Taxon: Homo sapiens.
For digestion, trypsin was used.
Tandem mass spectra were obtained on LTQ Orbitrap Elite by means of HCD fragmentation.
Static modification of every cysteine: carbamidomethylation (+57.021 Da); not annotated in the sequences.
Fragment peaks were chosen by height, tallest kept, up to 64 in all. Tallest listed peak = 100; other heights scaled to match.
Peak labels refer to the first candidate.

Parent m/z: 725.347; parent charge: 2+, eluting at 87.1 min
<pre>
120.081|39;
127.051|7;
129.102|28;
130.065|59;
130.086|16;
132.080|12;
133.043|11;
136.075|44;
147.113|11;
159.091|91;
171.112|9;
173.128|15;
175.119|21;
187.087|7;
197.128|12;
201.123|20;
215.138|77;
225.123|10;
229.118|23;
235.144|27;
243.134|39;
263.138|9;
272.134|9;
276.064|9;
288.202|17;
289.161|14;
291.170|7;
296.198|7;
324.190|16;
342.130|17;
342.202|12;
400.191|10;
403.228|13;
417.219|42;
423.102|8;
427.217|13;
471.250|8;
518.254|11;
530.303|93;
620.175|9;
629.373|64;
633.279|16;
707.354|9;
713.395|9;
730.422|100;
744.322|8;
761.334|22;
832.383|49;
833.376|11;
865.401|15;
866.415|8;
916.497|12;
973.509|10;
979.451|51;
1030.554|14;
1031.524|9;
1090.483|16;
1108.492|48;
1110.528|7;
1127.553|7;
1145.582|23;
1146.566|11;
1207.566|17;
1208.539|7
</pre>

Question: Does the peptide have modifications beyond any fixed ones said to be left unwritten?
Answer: None to report.

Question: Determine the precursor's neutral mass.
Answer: A neutral mass of 1448.679 Da follows from (m/z − 1.00728) × 2.

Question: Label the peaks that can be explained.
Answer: 288.20 y2; 403.23 y3; 518.25 y4; 633.28 y5; 761.33 y6; 832.38 y7; 979.45 y8; 1108.49 y9; 1207.57 y10; 243.13 b2; 342.20 b3; 471.25 b4; 744.32 y6-NH3; 1090.48 y9-H2O; 225.12 b2-H2O; 324.19 b3-H2O; 215.14 a2; 120.08 imm F

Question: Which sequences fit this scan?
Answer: ELVEFAQDDDRL [confident]

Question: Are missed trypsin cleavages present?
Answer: 1 found, after R11.